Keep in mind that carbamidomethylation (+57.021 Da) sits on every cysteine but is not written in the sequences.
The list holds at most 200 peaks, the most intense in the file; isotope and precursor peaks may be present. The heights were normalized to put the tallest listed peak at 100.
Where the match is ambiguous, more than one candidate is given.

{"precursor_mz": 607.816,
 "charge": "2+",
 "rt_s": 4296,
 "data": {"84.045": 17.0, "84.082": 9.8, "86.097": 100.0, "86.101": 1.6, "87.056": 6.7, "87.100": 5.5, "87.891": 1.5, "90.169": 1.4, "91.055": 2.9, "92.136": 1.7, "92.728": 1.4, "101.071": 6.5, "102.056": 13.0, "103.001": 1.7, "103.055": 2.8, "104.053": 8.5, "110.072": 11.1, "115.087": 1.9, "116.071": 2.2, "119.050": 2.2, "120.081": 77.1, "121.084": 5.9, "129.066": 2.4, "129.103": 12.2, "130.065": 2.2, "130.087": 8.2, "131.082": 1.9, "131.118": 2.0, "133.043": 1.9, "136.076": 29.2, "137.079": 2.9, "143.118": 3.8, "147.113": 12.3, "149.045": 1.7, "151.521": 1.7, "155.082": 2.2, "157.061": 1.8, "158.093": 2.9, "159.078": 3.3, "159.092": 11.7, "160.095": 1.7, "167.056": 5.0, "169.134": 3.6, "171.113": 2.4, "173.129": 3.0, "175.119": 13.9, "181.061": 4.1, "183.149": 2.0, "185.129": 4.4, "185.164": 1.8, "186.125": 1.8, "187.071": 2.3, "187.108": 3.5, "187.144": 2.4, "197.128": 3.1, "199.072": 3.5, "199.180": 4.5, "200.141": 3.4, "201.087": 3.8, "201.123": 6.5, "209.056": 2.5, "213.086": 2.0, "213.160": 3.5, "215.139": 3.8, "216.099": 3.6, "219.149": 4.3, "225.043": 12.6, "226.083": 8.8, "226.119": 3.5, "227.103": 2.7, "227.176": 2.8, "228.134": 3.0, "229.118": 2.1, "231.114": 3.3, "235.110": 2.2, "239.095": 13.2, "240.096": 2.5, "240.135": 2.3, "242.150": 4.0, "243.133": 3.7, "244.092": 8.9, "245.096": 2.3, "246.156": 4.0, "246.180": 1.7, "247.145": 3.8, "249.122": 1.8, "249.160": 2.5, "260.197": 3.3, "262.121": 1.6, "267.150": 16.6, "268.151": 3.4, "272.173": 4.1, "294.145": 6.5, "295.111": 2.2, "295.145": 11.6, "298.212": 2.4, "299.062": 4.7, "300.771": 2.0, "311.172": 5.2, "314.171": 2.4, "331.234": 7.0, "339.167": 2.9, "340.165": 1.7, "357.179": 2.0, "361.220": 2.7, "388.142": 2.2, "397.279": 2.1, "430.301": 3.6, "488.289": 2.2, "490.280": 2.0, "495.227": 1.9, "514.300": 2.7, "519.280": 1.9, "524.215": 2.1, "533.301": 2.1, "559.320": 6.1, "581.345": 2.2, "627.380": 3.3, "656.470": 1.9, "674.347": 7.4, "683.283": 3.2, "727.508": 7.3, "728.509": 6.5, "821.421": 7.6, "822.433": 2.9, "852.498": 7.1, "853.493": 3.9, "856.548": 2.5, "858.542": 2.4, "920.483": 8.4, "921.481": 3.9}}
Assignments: 175.12 y1, 246.16 y2, 559.32 y5, 674.35 y6, 821.42 y7, 920.48 y8, 295.15 b2, 158.09 y1-NH3, 267.15 a2, 314.17 internal ALE, 84.05 imm E-H2O, 86.10 imm L/I, 102.06 imm E, 120.08 imm F, 87.10 imm L/I M+1, 121.08 imm F M+1, 268.15 a2 M+1, 921.48 y8 M+1
Proposed peptide: FFVFDALEAR
Probability: 99%
PTMs: none
Elemental formula: C59H83N13O15
Theoretical neutral mass: 1213.6132 Da
Explained intensity: 41%
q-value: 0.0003
Neutral mass: 1213.617 Da

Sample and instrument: Protease for the digest: trypsin. Fragmentation by HCD.